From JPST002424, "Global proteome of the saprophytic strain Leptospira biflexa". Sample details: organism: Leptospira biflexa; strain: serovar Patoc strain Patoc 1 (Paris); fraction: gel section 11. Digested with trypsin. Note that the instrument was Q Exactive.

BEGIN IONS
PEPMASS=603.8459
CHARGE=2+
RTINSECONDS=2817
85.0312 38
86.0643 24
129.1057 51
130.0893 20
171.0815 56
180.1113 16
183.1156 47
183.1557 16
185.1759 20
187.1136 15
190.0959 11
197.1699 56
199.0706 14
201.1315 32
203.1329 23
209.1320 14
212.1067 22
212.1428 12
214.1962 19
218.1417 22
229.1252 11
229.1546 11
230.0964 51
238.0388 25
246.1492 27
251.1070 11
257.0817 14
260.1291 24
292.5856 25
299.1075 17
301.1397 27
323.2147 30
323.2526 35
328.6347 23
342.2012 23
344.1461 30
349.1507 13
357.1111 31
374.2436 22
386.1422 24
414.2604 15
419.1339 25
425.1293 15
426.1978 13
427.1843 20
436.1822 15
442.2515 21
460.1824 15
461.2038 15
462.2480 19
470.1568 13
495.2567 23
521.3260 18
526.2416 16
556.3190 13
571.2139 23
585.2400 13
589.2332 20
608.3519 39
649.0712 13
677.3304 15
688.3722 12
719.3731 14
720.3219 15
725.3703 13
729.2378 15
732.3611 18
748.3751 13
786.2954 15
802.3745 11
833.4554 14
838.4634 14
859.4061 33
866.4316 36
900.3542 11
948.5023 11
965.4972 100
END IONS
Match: KIVEESFGGIK 0.99
Elemental formula: C55H91N13O17
Cleavages seen: 5 of 10
Measured neutral mass: 1205.677 Da
Order not shown by the fragments: K1-I2, G8-K11
Peaks accounted for: 129.1057 (y1-H2O), 130.0893 (y1-NH3), 214.1962 (a2), 323.2526 (b3-H2O), 374.2436 (y4), 521.3260 (y5), 608.3519 (y6), 719.3731 (y7-H2O), 833.4554 (b7), 866.4316 (y8), 948.5023 (y9-NH3), 965.4972 (y9)